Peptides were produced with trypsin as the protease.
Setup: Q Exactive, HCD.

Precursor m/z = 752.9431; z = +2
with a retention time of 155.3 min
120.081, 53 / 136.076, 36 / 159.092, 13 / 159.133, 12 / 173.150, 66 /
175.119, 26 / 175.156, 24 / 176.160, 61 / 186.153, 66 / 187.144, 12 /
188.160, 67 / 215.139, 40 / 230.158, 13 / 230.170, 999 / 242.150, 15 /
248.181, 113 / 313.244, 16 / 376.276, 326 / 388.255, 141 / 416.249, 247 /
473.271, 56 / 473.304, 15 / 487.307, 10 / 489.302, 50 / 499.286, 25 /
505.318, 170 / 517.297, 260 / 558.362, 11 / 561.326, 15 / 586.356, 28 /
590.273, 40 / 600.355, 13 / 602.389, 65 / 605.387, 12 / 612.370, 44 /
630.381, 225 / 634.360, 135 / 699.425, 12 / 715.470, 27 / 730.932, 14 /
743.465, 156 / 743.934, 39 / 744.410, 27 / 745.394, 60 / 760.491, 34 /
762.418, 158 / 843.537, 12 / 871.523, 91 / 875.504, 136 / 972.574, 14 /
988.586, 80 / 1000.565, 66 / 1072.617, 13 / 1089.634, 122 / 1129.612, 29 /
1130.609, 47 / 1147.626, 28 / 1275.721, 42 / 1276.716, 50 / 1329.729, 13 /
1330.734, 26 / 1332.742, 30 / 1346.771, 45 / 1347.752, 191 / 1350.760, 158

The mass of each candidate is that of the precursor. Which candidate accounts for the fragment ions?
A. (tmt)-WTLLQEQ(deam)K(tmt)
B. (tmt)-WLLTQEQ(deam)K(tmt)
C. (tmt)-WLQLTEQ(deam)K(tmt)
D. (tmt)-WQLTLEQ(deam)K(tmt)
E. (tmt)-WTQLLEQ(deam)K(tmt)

Option A, (tmt)-WTLLQEQ(deam)K(tmt).

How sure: firm
Ions assigned:
376.28,y(1)
505.32,y(2)
634.36,y(3)
762.42,y(4)
875.50,y(5)
988.59,y(6)
1089.63,y(7)
416.25,b(1)
517.30,b(2)
630.38,b(3)
743.47,b(4)
871.52,b(5)
1000.57,b(6)
1129.61,b(7)
487.31,y(2)-H2O
744.41,y(4)-H2O
745.39,y(4)-NH3
1072.62,y(7)-NH3
499.29,b(2)-H2O
612.37,b(3)-H2O
388.26,a(1)
489.30,a(2)
602.39,a(3)
715.47,a(4)
972.57,a(6)
743.93,p-H2O++
187.14,int TL-CO
215.14,int TL
242.15,int LQ
159.09,immonium W
230.17,intact tag